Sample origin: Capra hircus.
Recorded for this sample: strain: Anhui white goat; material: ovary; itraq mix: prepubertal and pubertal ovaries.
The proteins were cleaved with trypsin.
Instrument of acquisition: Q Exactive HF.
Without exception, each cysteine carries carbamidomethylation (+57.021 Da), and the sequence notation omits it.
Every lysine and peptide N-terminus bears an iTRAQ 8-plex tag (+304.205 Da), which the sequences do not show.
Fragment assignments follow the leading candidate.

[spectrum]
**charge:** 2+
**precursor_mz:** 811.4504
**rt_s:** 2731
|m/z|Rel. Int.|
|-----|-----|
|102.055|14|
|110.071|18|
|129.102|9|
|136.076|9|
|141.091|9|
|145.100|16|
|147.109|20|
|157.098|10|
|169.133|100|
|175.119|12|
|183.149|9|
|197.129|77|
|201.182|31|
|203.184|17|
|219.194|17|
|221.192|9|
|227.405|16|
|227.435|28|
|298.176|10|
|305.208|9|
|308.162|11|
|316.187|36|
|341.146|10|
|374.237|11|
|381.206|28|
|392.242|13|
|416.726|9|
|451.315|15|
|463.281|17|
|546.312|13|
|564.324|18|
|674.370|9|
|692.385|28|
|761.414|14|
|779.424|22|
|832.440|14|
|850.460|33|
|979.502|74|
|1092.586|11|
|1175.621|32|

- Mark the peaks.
  316.187: y3 +PVT
392.242: b1 +S
463.281: b2 +A
564.324: b3 +T
692.385: b4 +Q
779.424: b5 +S
850.460: b6 +A
979.502: b7 +E
1092.586: b8 +I
102.055: y1-H2O
298.176: y3-H2O
546.312: b3-H2O
674.370: b4-H2O
761.414: b5-H2O
832.440: b6-H2O
1175.621: b9-H2O
169.133: int PV-CO
197.129: int PV

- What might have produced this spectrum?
  SATQSAEITIPVT (99%)